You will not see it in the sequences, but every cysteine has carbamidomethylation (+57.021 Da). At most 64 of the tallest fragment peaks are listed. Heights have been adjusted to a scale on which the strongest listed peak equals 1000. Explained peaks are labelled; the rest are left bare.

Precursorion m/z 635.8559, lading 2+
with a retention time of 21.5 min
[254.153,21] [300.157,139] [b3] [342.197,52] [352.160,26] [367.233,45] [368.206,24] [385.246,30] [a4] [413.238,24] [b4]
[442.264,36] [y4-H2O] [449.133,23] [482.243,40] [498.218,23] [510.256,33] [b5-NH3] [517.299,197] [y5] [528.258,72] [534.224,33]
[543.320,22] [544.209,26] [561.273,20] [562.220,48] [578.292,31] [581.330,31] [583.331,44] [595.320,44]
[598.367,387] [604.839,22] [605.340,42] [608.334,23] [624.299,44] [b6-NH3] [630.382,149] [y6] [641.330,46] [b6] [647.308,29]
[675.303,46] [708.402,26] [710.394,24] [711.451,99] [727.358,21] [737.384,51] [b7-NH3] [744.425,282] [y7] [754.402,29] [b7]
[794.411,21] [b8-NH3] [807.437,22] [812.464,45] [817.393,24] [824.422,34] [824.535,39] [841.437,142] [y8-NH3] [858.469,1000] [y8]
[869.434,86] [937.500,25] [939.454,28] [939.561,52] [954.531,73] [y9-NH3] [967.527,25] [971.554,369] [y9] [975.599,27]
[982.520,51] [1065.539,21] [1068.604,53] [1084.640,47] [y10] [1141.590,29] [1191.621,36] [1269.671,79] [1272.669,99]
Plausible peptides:
* ADLINNLGT[Formyl]IAK (confidence 85%)
Formula: C55H95N15O19
Calculated mass: 1269.6929 Da
Precursor error: +3.4 ppm
Matched intensity: 56%
Precursor neutral mass: 1269.697 Da

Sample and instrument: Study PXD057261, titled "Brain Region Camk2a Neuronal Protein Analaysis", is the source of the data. Sample: Mus musculus. Sample conditions: extract: BONCAT-labelled protein enrichment (DBCO beads). Protein digestion was performed with trypsin. Mass spectrometer: timsTOF Pro.